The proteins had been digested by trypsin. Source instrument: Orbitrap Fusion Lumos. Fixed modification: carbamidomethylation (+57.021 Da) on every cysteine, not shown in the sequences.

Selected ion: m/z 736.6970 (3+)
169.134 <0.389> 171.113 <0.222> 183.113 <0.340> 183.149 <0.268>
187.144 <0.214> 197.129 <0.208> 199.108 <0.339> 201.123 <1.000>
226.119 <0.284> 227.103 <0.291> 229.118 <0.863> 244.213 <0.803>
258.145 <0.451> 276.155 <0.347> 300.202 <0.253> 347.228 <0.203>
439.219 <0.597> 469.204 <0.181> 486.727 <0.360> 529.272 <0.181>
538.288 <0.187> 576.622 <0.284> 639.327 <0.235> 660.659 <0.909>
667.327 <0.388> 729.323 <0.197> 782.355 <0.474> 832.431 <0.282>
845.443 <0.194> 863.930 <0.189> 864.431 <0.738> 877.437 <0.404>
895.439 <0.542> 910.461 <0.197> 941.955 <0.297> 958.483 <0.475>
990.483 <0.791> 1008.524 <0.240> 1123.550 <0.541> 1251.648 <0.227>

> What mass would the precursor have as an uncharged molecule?
Applying (m/z − 1.00728) × 3 yields 2207.069 Da.

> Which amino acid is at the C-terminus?
Residue: lysine (K).

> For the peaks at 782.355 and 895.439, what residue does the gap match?
The gap comes to 113.084. The residue that fits is leucine or isoleucine (L/I), residue mass 113.084.

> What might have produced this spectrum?
IDPENQM(ox)LKDILDEVYEK
P(correct): 0.99

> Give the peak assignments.
201.12 (a2) | 660.66 (y16+++) | 229.12 (b2) | 990.48 (y16++) | 439.22 (y3) | 895.44 (y7) | 1123.55 (y9) | 958.48 (y16-CH4SO++) | 782.36 (y6) | 258.15 (y2-H2O) | 877.44 (y14++) | 667.33 (y5) | 276.16 (y2) | 199.11 (int. PE-CO) | 941.96 (y15++) | 227.10 (int. PE) | 1008.52 (y8) | 1251.65 (y10) | 729.32 (int. PENQM(ox)L) | 845.44 (y14-CH4SO++) | 538.29 (y4) | 469.20 (int. PENQ)